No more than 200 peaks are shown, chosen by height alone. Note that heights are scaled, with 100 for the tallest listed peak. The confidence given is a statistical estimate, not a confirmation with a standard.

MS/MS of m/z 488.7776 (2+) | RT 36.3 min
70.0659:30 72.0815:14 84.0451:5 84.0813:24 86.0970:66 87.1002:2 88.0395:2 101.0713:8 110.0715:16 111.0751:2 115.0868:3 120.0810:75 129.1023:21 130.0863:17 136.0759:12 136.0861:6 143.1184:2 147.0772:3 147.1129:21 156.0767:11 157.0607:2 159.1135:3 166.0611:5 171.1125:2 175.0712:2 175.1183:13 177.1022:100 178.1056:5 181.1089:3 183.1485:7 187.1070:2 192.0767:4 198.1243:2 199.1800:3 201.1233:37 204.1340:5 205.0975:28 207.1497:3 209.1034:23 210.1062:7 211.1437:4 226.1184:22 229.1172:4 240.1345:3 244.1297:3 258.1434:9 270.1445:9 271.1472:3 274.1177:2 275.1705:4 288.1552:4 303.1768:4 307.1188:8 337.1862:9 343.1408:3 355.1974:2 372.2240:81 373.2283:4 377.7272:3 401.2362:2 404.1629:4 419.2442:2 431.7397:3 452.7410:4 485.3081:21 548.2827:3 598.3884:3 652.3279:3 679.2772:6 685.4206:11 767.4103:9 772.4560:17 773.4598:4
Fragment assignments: 147.1129 -> y1, 275.1705 -> y2, 372.2240 -> y3, 485.3081 -> y4, 598.3884 -> y5, 685.4206 -> y6, 772.4560 -> y7, 205.0975 -> b2, 129.1023 -> y1-H2O, 130.0863 -> y1-NH3, 258.1434 -> y2-NH3, 355.1974 -> y3-NH3, 377.7272 -> y7-H2O++, 274.1177 -> b3-H2O, 177.1022 -> a2, 147.0772 -> int(SS-CO), 157.0607 -> int(SS-H2O), 175.0712 -> int(SS), 183.1485 -> int(LP-CO), 198.1243 -> int(PQ-CO), 201.1233 -> int(SI), 211.1437 -> int(LP), 226.1184 -> int(PQ), 270.1445 -> int(SSI-H2O), 288.1552 -> int(SSI), 401.2362 -> int(SSIL), 70.0659 -> imm. P, 84.0451 -> imm. Q-NH3, 84.0813 -> imm. K-NH3, 86.0970 -> imm. L/I, 101.0713 -> imm. Q, 120.0810 -> imm. F, 87.1002 -> imm. L/I isotope, 178.1056 -> a2 isotope, 271.1472 -> int(SSI-H2O) isotope, 373.2283 -> y3 isotope, 773.4598 -> y7 isotope
Peptide call: GFSSILPQK
Assignment confidence: high
Mass error: +1.8 ppm; Matched intensity: 76%; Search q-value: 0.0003; Species: Saccharomyces cerevisiae; Order not shown by the fragments: G1-F2

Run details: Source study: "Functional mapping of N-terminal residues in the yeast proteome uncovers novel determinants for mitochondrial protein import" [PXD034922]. The sample was obtained from Saccharomyces cerevisiae. IgG affinity purification of protein A-tagged NAT subunits with ribosomes; overnight trypsin digestion; nanoLC C18 50 cm column, 98 min gradient; Q Exactive Plus, positive mode, Top20 data-dependent HCD. Conditions of this sample: strain: BY4741; material: cells; genotype: ARD1-protein A tagged; treatment: bait Ard1p (NatA); extract: IgG affinity purification of translating ribosomes (sel-TRAP). Proteolysis was carried out with trypsin. Frag. method: HCD.